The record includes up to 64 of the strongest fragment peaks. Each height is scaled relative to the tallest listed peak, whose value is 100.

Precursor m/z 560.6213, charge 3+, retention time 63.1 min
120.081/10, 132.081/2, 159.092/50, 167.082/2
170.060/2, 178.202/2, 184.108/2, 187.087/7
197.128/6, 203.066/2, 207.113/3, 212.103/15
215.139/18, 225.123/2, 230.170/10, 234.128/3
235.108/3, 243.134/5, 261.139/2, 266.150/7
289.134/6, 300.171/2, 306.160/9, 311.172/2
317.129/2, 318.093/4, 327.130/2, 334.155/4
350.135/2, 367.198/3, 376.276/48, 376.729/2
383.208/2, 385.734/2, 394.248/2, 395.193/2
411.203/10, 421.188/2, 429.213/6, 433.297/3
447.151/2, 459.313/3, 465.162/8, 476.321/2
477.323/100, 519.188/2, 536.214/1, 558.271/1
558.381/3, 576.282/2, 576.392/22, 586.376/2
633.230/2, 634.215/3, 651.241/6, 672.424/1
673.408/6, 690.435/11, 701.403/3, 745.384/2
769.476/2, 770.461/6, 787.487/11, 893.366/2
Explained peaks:
- y1 +K(tmt), 376.276
- y2 +T, 477.323
- y3 +V, 576.392
- y4 +N, 690.435
- y5 +P, 787.487
- y5^2+, 394.248
- b2 +EL, 243.134
- b3 +W, 429.213
- b4 +F, 576.282
- b7 +SDD, 893.366
- y2-H2O, 459.313
- y3-H2O, 558.381
- y4-H2O, 672.424
- y4-NH3, 673.408
- y5-H2O, 769.476
- y5-NH3, 770.461
- y5-NH3^2+, 385.734
- b2-H2O, 225.123
- b3-H2O, 411.203
- b4-H2O, 558.271
- a2, 215.139
- int PN-CO, 184.108
- int SD, 203.066
- int FS-CO, 207.113
- int PN, 212.103
- int FS, 235.108
- int LW, 300.171
- int WF-CO, 306.160
- int PNV, 311.172
- int SDD, 318.093
- int DPN, 327.130
- int WF, 334.155
- int FSD, 350.135
- int WFS, 421.188
- int FSDD, 465.162
- int WFSD, 536.214
- immonium F, 120.081
- immonium W, 159.092
- tag ion, 230.170
Rank 1: ELWFSDDPNVTK(tmt)
Match confidence: 0.99
Modified residues: a TMT 6/10/11-plex tag on K12; Calculated mass: 1678.8405 Da; Matched intensity: 84%; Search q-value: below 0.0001; Protein match: Apoptosis-inducing factor 1, mitochondrial (Aifm1, Q9Z0X1); Species: Mus musculus; Observed mass: 1678.842 Da; Order not fixed by the main ion series: E1-L2, S5-D7

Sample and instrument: The sample was obtained from Mus musculus. Sample conditions: run type: fraction series; material: liver; genotype: Hlcs floxed; time: 24 h fasted; tmt mix: eGFP-injected control and iCre-injected Hlcs liver knockout; fraction: 20. The proteins were cleaved with trypsin. Instrument = Orbitrap Fusion Lumos; fragmentation = HCD.